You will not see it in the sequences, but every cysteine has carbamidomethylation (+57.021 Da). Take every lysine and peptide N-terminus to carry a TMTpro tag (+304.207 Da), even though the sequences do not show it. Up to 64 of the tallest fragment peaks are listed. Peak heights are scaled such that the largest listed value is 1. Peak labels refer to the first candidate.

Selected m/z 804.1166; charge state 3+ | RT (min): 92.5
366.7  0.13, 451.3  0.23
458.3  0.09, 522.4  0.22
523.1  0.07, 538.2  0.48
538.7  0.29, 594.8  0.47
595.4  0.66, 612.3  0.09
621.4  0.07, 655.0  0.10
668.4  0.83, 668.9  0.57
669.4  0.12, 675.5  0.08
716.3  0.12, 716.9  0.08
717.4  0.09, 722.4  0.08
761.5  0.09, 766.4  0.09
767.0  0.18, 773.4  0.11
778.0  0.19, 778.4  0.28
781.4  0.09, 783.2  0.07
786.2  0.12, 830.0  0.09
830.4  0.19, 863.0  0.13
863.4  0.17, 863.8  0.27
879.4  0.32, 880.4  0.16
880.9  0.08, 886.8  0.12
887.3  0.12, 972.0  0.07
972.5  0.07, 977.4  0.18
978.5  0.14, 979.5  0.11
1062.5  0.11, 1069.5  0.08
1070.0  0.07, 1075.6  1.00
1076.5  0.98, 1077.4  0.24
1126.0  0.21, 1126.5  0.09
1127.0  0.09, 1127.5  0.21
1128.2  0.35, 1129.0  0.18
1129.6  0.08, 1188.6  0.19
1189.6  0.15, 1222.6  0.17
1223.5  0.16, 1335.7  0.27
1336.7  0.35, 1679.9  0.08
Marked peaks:
458.3 → y4
716.3 → y6
879.4 → y7
978.5 → y8
1222.6 → y10
612.3 → y10^2
366.7 → b4^2
1188.6 → b8
594.8 → b8^2
716.9 → b10^2
766.4 → b11^2
977.4 → b14^2
1069.5 → b16^2
538.2 → y9^2 or b7^2
668.4 → y11^2 or b9^2
1075.6 → y9 or b7
1335.7 → y11 or b9
880.4 → y7 isotope
1189.6 → b8 isotope
1223.5 → y10 isotope
Peptide candidates:
- VRGDTIEIFPVYEELAVR (99%)
Modified residues: only the fixed ones | Molecular formula: C104[13C]7H177N25[15N]2O32 | Error: +2.1 ppm | Explained intensity: 39% | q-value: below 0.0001 | Protein match: UvrABC system protein B (uvrB, A0ABY3WVB4) | Protein positions: 204-221 | Organism: Streptomyces formicae | Neutral mass: 2409.328 Da | Order taken from the database: V1-D4, T5-I8, F9-P10, L15-A16, V17-R18

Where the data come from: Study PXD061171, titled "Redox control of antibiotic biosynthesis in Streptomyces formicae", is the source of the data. The material is from Streptomyces formicae. Recorded for this sample: material: whole-cell biomass; medium: SFM agar; time: 5 days growth. Digestion enzyme: trypsin. Peptides were fragmented with CID and the spectra were recorded on Orbitrap Eclipse. Fragment masses are of low resolution, good to about 0.5 m/z.